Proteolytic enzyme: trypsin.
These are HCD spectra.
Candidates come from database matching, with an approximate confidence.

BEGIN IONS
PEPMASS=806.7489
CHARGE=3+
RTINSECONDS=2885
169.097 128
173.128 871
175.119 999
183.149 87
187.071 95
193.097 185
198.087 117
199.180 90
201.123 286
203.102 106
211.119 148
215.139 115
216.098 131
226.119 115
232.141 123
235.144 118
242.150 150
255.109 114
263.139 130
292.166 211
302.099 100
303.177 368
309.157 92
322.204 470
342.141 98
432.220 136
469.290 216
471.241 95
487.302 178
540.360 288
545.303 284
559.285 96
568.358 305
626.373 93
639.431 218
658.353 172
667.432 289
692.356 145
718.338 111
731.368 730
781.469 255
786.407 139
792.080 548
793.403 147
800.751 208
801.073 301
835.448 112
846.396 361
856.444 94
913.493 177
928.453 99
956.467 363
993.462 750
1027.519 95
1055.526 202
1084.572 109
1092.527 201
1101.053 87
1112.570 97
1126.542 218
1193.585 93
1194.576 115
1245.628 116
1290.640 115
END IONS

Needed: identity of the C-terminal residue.
Arginine, written R.

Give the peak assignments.
175.119 = y1+, 211.119 = b2-NH3+, 232.141 = y2+, 235.144 = b4++, 303.177 = y3+, 432.220 = y4+, 469.290 = b4+, 540.360 = a5+, 545.303 = y5+, 568.358 = b5+, 639.431 = a6+, 667.432 = b6+, 781.469 = b7+, 800.751 = precursor-H2O+++, 801.073 = precursor-NH3+++, 928.453 = b17-H2O++, 1055.526 = b9+, 1084.572 = a10+, 1112.570 = b10+

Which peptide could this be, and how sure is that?
ARLQVVNC[Carbamidomethyl]NGNTVFDGKLEAGR (very strong, 99%)

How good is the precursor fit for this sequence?
From the calculated m/z, 806.7484, an error of +0.6 ppm follows.

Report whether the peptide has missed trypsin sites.
Cleavage was missed after R2 and K17, for a total of 2.